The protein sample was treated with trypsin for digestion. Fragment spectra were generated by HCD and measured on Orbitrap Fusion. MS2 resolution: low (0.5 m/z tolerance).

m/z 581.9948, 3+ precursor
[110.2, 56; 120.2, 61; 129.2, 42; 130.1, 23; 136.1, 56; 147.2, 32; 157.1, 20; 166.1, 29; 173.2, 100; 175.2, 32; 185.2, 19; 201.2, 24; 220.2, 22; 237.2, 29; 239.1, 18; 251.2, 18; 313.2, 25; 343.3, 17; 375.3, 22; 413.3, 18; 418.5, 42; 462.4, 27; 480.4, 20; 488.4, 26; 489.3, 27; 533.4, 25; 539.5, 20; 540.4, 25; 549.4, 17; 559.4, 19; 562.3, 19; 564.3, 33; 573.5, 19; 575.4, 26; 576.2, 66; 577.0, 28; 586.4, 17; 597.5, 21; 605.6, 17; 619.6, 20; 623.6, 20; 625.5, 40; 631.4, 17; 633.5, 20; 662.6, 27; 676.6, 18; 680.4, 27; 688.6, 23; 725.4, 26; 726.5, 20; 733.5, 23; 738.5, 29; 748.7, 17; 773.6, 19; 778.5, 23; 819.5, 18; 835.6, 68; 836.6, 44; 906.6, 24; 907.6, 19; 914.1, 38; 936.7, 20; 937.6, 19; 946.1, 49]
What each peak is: y1 +R = 175.2; y3 +SL = 375.3; y4 +I = 488.4; y5 +H = 625.5; y6 +L = 738.5; y7 +P = 835.6; y7^2 = 418.5; b2 +HT = 239.1; b2^2 = 120.2; b4 +QL = 480.4; b7 +LGQ = 778.5; y1-H2O = 157.1; b5-H2O = 575.4; imm. H = 110.2; y7 M+1 = 836.6
Call: HTQLLGQMPLHISLR [99%]
Chemical formula: C77H130N24O20S; Error: +0.7 ppm; Cleavages seen: 9 of 14; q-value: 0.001; Observed mass: 1742.963 Da; Stretches of unproven order: H1-T2, Q3-L4, L5-Q7, S13-L14